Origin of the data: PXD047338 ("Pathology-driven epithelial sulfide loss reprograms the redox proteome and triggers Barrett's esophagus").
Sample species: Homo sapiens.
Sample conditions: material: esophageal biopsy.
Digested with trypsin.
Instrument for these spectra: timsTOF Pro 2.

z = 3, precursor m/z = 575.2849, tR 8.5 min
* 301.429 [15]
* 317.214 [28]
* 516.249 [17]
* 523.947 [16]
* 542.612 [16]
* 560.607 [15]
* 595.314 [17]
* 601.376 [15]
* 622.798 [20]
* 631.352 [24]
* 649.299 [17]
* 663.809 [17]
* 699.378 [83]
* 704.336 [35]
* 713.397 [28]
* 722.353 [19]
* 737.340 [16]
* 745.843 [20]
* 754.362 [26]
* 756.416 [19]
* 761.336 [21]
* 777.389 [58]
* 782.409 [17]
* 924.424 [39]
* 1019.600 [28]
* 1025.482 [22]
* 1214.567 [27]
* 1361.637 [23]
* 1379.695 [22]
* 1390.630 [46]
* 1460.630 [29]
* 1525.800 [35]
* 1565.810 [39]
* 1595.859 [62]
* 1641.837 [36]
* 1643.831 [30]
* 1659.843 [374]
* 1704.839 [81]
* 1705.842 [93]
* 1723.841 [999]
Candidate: RLKEGDTM[Oxidation]M[Oxidation]GQQVAK, probability 0.90
PTMs: oxidation on M8 and oxidation on M9
Chemical formula: C69H122N22O25S2
Calculated mass: 1722.8393 Da
Error: -3.7 ppm
Cleavages seen: 4 of 14
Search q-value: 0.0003
Source protein: Prostaglandin reductase 1 (PTGR1, Q14914)
Position in protein: 56-70
Organism: Homo sapiens
Order taken from the database: R1-D6, M9-Q12, V13-K15
Explained peaks: y3 +VAK at 317.214, y7 at 777.389, y8 +M[Oxidation] at 924.424, y9 +T at 1025.482, b6 at 699.378, b7-H2O at 782.409, b12-NH3 at 1390.630, precursor at 1723.841